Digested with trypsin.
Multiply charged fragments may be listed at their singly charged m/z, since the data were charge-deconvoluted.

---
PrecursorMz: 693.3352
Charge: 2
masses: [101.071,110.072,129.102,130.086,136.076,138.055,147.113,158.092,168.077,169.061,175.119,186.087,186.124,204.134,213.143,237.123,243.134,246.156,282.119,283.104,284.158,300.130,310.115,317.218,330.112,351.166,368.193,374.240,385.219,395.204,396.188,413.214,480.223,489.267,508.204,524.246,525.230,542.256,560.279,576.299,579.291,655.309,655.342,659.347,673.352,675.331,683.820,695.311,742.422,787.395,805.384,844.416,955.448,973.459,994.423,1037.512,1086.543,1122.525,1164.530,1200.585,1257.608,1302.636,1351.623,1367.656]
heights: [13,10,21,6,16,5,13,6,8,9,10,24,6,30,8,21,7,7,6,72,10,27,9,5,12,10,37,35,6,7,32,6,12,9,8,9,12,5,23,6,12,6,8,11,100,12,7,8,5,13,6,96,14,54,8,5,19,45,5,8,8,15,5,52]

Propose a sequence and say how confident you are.
QGNLEGNPSDGLGK
Chance of being right: 0.99

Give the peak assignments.
a1 at 101.071 | y1-H2O at 129.102 | y1-NH3 at 130.086 | y1 at 147.113 | a2 at 158.092 | b2-H2O at 168.077 | b2-NH3 at 169.061 | b2 at 186.087 | y2-H2O at 186.124 | y2 at 204.134 | int LE at 243.134 | b3-H2O at 282.119 | b3-NH3 at 283.104 | b3 at 300.130 | y3 at 317.218 | y4 at 374.240 | a4 at 385.219 | b4-H2O at 395.204 | b4-NH3 at 396.188 | b4 at 413.214 | y5 at 489.267 | b5-H2O at 524.246 | b5-NH3 at 525.230 | b5 at 542.256 | y6 at 576.299 | y7-H2O at 655.342 | y7 at 673.352 | b7-H2O at 695.311 | y8 at 787.395 | y9 at 844.416 | y10-H2O at 955.448 | y10 at 973.459 | b10-H2O at 994.423 | y11 at 1086.543 | b12-H2O at 1164.530 | y12 at 1200.585 | y13 at 1257.608